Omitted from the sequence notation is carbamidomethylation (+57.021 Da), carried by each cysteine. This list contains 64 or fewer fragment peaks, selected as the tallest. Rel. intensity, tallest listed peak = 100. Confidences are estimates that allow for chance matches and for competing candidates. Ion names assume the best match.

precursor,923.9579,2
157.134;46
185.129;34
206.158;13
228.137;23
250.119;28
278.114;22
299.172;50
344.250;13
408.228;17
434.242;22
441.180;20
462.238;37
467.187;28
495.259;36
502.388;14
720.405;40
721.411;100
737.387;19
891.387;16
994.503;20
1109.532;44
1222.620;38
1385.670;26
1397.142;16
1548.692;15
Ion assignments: 408.228 y3 +NFK, 495.259 y4 +S, 737.387 y6 +EI, 994.503 y8 +AW, 1109.532 y9 +D, 1222.620 y10 +I, 1385.670 y11 +Y, 185.129 b2 +AL, 299.172 b3 +N, 462.238 b4 +Y, 157.134 a2, 434.242 a4, 228.137 LN internal, 250.119 NY-CO internal, 278.114 NY internal, 441.180 NYY internal
Plausible peptides:
- ALNYYIDAWEISNFK, 99%
Mods: none
Formula: C88H123N19O25
Mass error: +4.1 ppm
Backbone bonds with an ion: 9 of 14
Stretches of unproven order: A1-L2, A8-W9, E10-I11, N13-K15

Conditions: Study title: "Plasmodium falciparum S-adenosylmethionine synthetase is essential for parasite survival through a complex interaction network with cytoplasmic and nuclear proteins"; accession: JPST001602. Conditions of this sample: organism: Plasmodium falciparum; strain: NF54; extract: streptavidin pull-down of biotinylated proteins; method: nanoLC-MS/MS Orbitrap Exploris 480 DDA positive mode. Proteins were proteolysed with trypsin. Ion dissociation was performed by HCD.